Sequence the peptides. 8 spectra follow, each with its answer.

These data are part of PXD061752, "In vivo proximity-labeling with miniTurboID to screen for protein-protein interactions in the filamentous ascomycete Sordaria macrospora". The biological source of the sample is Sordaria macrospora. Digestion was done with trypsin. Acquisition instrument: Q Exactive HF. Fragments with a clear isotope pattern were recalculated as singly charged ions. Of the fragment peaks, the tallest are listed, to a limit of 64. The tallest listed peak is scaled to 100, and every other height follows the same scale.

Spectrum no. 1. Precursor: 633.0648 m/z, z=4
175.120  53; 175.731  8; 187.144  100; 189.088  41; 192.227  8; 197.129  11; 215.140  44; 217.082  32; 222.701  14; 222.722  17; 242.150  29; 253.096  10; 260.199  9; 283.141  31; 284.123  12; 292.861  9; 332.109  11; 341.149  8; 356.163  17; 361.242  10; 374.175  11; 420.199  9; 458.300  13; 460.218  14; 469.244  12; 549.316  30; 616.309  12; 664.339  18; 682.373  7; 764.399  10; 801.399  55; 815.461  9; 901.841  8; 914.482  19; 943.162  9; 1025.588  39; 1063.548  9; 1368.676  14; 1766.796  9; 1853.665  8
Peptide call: ITSEDPGEGFKPSNGVLHDLNFR
Chance of being right: 90%
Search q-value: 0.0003
Organism: Sordaria macrospora
Peak labels:
175.120  53 (y1); 175.731  8 (?); 187.144  100 (a2); 189.088  41 (int(TS)); 192.227  8 (?); 197.129  11 (b2-H2O); 215.140  44 (b2); 217.082  32 (int(SE)); 222.701  14 (?); 222.722  17 (?); 242.150  29 (?); 253.096  10 (?); 260.199  9 (?); 283.141  31 (?); 284.123  12 (int(PGE)); 292.861  9 (?); 332.109  11 (int(SED)); 341.149  8 (?); 356.163  17 (?); 361.242  10 (?); 374.175  11 (?); 420.199  9 (?); 458.300  13 (?); 460.218  14 (?); 469.244  12 (?); 549.316  30 (y4); 616.309  12 (int(PGEGFK)); 664.339  18 (y5); 682.373  7 (?); 764.399  10 (?); 801.399  55 (y6); 815.461  9 (?); 901.841  8 (?); 914.482  19 (y7); 943.162  9 (?); 1025.588  39 (?); 1063.548  9 (?); 1368.676  14 (y12); 1766.796  9 (?); 1853.665  8 (?)

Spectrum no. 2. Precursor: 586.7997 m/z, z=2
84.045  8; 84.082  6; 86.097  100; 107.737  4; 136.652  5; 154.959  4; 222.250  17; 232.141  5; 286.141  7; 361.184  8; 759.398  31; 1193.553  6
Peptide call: DGLQGEVIEGR
Chance of being right: 90%
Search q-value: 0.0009
Organism: Sordaria macrospora
Peak labels:
84.045  8 (imm E-H2O); 84.082  6 (?); 86.097  100 (imm L/I); 107.737  4 (?); 136.652  5 (?); 154.959  4 (?); 222.250  17 (?); 232.141  5 (y2); 286.141  7 (b3); 361.184  8 (y3); 759.398  31 (y7); 1193.553  6 (?)

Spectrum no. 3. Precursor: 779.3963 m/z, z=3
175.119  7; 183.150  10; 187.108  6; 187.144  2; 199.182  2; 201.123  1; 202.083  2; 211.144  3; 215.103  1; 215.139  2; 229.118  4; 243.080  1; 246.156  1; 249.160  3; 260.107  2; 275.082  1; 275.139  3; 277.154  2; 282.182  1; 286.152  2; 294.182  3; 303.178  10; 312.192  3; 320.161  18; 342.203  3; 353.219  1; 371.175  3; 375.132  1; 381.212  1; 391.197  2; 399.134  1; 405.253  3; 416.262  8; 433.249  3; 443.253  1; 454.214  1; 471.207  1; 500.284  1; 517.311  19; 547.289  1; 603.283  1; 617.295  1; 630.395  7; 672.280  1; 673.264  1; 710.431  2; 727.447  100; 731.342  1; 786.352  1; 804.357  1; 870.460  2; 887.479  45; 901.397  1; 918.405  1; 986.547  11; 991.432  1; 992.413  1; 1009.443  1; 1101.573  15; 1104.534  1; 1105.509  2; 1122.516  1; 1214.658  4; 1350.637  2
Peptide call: GVYLNSNC[+57.0215]TLLDVC[+57.0215]PITIGAR
Chance of being right: 99%
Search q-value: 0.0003
Organism: Sordaria macrospora
Peak labels:
175.119  7 (y1); 183.150  10 (int(PI-CO)); 187.108  6 (int(DV-CO)); 187.144  2 (int(TL-CO)); 199.182  2 (?); 201.123  1 (int(LD-CO)); 202.083  2 (int(NS)); 211.144  3 (int(PI)); 215.103  1 (int(DV)); 215.139  2 (int(TL)); 229.118  4 (int(LD)); 243.080  1 (?); 246.156  1 (y2); 249.160  3 (int(YL-CO)); 260.107  2 (int(VC[+57.0215])); 275.082  1 (int(NC[+57.0215])); 275.139  3 (?); 277.154  2 (int(YL)); 282.182  1 (?); 286.152  2 (y3-NH3); 294.182  3 (int(PIT-H2O)); 303.178  10 (y3); 312.192  3 (int(PIT)); 320.161  18 (b3); 342.203  3 (int(LLD)); 353.219  1 (?); 371.175  3 (int(C[+57.0215]PI)); 375.132  1 (int(DVC[+57.0215])); 381.212  1 (?); 391.197  2 (int(YLN)); 399.134  1 (?); 405.253  3 (a4); 416.262  8 (y4); 433.249  3 (b4); 443.253  1 (int(TLLD)); 454.214  1 (?); 471.207  1 (?); 500.284  1 (y5-NH3); 517.311  19 (y5); 547.289  1 (b5); 603.283  1 (?); 617.295  1 (b6-NH3); 630.395  7 (y6); 672.280  1 (?); 673.264  1 (?); 710.431  2 (?); 727.447  100 (y7); 731.342  1 (b7-NH3); 786.352  1 (?); 804.357  1 (?); 870.460  2 (y8-NH3); 887.479  45 (y8); 901.397  1 (?); 918.405  1 (?); 986.547  11 (y9); 991.432  1 (b9-H2O); 992.413  1 (b9-NH3); 1009.443  1 (b9); 1101.573  15 (y10); 1104.534  1 (?); 1105.509  2 (b10-NH3); 1122.516  1 (?); 1214.658  4 (y11); 1350.637  2 (b12)

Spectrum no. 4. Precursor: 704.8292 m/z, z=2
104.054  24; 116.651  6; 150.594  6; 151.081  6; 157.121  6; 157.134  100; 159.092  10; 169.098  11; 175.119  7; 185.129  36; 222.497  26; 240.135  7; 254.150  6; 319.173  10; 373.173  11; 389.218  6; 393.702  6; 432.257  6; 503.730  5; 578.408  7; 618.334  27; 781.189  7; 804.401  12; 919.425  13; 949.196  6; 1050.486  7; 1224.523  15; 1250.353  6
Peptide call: ALSSMDGEWLGSR
Chance of being right: 99%
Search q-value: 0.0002
Organism: Sordaria macrospora
Peak labels:
104.054  24 (imm M); 116.651  6 (?); 150.594  6 (?); 151.081  6 (?); 157.121  6 (?); 157.134  100 (a2); 159.092  10 (imm W); 169.098  11 (?); 175.119  7 (y1); 185.129  36 (b2); 222.497  26 (?); 240.135  7 (?); 254.150  6 (b3-H2O); 319.173  10 (y3); 373.173  11 (?); 389.218  6 (?); 393.702  6 (y7-H2O(2+)); 432.257  6 (y4); 503.730  5 (?); 578.408  7 (?); 618.334  27 (y5); 781.189  7 (?); 804.401  12 (y7); 919.425  13 (y8); 949.196  6 (?); 1050.486  7 (?); 1224.523  15 (y11); 1250.353  6 (?)

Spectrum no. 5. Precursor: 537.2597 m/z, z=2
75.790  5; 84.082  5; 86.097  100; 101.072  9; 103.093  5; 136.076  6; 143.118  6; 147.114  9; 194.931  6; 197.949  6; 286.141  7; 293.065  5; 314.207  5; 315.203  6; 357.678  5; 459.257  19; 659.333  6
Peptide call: LGDEEAPQSK
Chance of being right: 90%
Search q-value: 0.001
Organism: Sordaria macrospora
Peak labels:
75.790  5 (?); 84.082  5 (imm K-NH3); 86.097  100 (imm L/I); 101.072  9 (imm Q); 103.093  5 (?); 136.076  6 (?); 143.118  6 (a2); 147.114  9 (y1); 194.931  6 (?); 197.949  6 (?); 286.141  7 (b3); 293.065  5 (?); 314.207  5 (?); 315.203  6 (?); 357.678  5 (?); 459.257  19 (y4); 659.333  6 (y6)

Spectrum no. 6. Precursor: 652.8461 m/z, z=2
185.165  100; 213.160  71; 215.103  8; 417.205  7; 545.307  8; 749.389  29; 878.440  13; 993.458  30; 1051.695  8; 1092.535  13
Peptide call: VLVDEGFAAEVR
Chance of being right: 90%
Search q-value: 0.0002
Organism: Sordaria macrospora
Peak labels:
185.165  100 (a2); 213.160  71 (b2); 215.103  8 (int(VD)); 417.205  7 (?); 545.307  8 (y5); 749.389  29 (y7); 878.440  13 (y8); 993.458  30 (y9); 1051.695  8 (?); 1092.535  13 (y10)

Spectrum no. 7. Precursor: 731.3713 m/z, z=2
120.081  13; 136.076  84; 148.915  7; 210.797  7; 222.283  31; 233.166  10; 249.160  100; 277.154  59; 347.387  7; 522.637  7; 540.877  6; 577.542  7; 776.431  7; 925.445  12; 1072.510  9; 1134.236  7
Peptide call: YIIFYNNAAGSTK
Chance of being right: 90%
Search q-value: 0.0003
Organism: Sordaria macrospora
Peak labels:
120.081  13 (imm F); 136.076  84 (imm Y); 148.915  7 (?); 210.797  7 (?); 222.283  31 (?); 233.166  10 (?); 249.160  100 (a2); 277.154  59 (b2); 347.387  7 (?); 522.637  7 (?); 540.877  6 (?); 577.542  7 (?); 776.431  7 (?); 925.445  12 (y9); 1072.510  9 (y10); 1134.236  7 (?)

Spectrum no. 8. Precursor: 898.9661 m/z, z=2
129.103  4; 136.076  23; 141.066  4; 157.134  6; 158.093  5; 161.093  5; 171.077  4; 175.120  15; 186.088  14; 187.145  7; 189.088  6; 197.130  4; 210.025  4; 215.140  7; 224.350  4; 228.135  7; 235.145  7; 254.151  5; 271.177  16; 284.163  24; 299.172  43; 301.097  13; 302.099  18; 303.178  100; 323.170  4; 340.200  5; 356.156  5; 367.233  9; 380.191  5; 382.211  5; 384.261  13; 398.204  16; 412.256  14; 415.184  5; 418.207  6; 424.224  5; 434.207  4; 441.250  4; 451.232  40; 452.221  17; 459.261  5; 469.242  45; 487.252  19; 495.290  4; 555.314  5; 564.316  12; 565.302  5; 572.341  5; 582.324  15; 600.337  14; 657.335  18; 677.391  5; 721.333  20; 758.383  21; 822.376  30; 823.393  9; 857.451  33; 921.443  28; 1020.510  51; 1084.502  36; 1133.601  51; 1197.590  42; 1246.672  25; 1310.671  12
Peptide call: STLGGAILYVTGM[+15.9949]VDQR
Chance of being right: 99%
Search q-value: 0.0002
Organism: Sordaria macrospora
Peak labels:
129.103  4 (?); 136.076  23 (imm Y); 141.066  4 (?); 157.134  6 (?); 158.093  5 (y1-NH3); 161.093  5 (a2); 171.077  4 (b2-H2O); 175.120  15 (y1); 186.088  14 (int(GGA)); 187.145  7 (int(TL-CO)); 189.088  6 (b2); 197.130  4 (int(TL-H2O)); 210.025  4 (?); 215.140  7 (int(TL)); 224.350  4 (?); 228.135  7 (int(LGG)); 235.145  7 (?); 254.151  5 (?); 271.177  16 (?); 284.163  24 (b3-H2O); 299.172  43 (int(LGGA)); 301.097  13 (?); 302.099  18 (?); 303.178  100 (y2); 323.170  4 (?); 340.200  5 (?); 356.156  5 (?); 367.233  9 (?); 380.191  5 (?); 382.211  5 (?); 384.261  13 (?); 398.204  16 (b5-H2O); 412.256  14 (?); 415.184  5 (?); 418.207  6 (y3); 424.224  5 (?); 434.207  4 (?); 441.250  4 (?); 451.232  40 (?); 452.221  17 (y8-H2O(2+)); 459.261  5 (?); 469.242  45 (b6-H2O); 487.252  19 (b6); 495.290  4 (?); 555.314  5 (?); 564.316  12 (?); 565.302  5 (?); 572.341  5 (a7); 582.324  15 (b7-H2O); 600.337  14 (b7); 657.335  18 (y6-CH4SO); 677.391  5 (?); 721.333  20 (y6); 758.383  21 (y7-CH4SO); 822.376  30 (y7); 823.393  9 (?); 857.451  33 (y8-CH4SO); 921.443  28 (y8); 1020.510  51 (y9-CH4SO); 1084.502  36 (y9); 1133.601  51 (b12); 1197.590  42 (y10); 1246.672  25 (?); 1310.671  12 (y11)